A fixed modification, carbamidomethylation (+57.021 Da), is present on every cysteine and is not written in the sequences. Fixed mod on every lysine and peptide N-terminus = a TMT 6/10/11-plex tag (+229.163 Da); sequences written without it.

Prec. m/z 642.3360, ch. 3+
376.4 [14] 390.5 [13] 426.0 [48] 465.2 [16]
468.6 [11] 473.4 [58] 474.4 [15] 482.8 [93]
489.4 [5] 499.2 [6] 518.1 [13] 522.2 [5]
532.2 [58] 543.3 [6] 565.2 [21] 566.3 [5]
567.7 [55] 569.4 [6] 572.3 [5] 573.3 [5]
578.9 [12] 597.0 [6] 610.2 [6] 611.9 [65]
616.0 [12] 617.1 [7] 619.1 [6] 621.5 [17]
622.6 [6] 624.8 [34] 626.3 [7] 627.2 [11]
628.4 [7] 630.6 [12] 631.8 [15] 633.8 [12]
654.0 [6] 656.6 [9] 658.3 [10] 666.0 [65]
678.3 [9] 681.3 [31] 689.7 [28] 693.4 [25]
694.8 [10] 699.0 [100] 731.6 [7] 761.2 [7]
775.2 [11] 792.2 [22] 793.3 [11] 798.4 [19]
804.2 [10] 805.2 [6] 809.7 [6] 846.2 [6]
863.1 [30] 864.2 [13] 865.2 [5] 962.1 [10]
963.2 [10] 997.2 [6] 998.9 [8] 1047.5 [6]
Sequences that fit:
#1 IHMPAALVANLCDDR 99%
PTMs: only the fixed ones | Chemical formula: C79[13C]4H138N23[15N]O24S2 | Source protein: Choline dehydrogenase, mitochondrial (CHDH, Q8NE62) | Protein's organism: Homo sapiens | Order not fixed by the main ion series: I1-M3, P4-A5, C12-R15
Peak identities: 565.2: y4, 678.3: y5 +L, 863.1: y7 +AN, 658.3: y12^2, 390.5: b5^2, 426.0: b6^2 +A, 482.8: b7^2 +L, 532.2: b8^2 +V, 567.7: b9^2 +A, 624.8: b10^2 +N, 681.3: b11^2 +L, 775.2: y6-NH3, 792.2: y6 or y14^2, 566.3: y4+i, 864.2: y7+i

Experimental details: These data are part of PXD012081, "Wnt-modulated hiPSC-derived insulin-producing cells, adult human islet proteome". The sample comes from Homo sapiens. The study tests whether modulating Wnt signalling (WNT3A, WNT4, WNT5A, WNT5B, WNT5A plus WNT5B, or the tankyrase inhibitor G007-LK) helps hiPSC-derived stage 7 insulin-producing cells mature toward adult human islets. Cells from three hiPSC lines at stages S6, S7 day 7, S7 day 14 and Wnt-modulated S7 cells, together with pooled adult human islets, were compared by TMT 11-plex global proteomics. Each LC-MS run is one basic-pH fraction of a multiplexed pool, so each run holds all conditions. Experimental condition: run type: fraction series; material: hiPSC-derived pancreatic endocrine cells and adult pancreatic islets (mixed in TMT pool); extract: basic pH reversed-phase peptide fraction. The sample was digested using trypsin. Acquisition details: instrument Orbitrap Fusion, fragmentation CID. The fragment scans are low resolution (about ±0.5 m/z).